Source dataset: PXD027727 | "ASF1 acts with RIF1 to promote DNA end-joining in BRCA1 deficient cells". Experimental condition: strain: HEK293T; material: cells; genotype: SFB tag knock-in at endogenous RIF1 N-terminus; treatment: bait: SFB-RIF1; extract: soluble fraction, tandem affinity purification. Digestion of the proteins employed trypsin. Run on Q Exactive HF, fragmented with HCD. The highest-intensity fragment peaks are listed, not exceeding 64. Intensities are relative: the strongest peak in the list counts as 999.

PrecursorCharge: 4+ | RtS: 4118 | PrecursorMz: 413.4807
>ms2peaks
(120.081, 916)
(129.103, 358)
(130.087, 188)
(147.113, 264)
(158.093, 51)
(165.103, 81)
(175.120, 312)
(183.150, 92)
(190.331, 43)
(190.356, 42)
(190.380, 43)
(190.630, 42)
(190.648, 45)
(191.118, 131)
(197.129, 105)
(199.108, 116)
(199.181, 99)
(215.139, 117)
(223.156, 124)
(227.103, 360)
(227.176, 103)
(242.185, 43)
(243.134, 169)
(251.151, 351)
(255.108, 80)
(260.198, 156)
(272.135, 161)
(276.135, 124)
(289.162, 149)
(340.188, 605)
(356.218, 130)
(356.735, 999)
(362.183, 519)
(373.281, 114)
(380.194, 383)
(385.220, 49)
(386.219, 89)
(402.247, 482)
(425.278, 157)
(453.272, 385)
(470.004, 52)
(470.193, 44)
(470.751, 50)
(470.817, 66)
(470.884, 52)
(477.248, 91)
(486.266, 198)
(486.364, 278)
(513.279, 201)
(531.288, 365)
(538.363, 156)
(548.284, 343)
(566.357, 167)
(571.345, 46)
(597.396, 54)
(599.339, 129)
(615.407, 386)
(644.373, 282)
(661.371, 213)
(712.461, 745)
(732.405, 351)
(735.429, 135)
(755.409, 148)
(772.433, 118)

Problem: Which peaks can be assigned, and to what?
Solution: y(1) +R at 175.120; y(2) +N at 289.162; y(3) +L at 402.247; y(4) +E at 531.288; y(5) +L at 644.373; y(6) +Q at 772.433; b(2) +HL at 251.151; b(3) +E at 380.194; b(4) +P at 477.248; b(5) +A at 548.284; b(6) +L at 661.371; b(7) +A at 732.405; y(1)-17 at 158.093; y(2)-17 at 272.135; y(3)-17 at 385.220; y(4)-18 at 513.279; y(6)-17 at 755.409; b(3)-18 at 362.183; a(2) at 223.156; EP-28 internal at 199.108; LE-28 internal at 215.139; EP internal at 227.103; LE internal at 243.134; FQ internal at 276.135; LEP internal at 340.188; LEL internal at 356.218; imm. F at 120.081

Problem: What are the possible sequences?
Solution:
1) HLEPALAFQLELNR | 0.99

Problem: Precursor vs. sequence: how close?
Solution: The theoretical m/z is 413.4795, which gives an error of +2.9 ppm.

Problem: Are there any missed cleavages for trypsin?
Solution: None were missed.